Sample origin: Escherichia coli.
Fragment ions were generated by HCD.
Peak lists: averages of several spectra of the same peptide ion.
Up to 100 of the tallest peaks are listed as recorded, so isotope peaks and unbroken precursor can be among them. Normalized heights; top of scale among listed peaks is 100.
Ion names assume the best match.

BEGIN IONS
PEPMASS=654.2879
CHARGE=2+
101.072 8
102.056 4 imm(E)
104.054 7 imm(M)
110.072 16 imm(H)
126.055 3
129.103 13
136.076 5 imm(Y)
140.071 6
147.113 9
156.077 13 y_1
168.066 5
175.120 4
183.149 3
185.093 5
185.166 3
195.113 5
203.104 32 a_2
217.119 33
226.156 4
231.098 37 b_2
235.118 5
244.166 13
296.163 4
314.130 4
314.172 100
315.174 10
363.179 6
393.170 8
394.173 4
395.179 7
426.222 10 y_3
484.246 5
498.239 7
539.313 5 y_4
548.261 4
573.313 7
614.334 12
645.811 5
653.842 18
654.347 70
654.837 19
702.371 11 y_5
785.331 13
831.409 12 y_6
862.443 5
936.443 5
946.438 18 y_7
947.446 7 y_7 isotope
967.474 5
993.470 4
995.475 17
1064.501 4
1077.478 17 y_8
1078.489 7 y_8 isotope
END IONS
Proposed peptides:
#1 TEMDEYIRNH, probability 99%
Modifications: none; Formula: C54H82N16O20S; Calculated mass: 1306.5612 Da; Backbone bonds with an ion: 7 of 9; Source protein: PTS system glucose-specific EIICB component (ptsG, P69786); Position in protein: 468-477; Species: Escherichia coli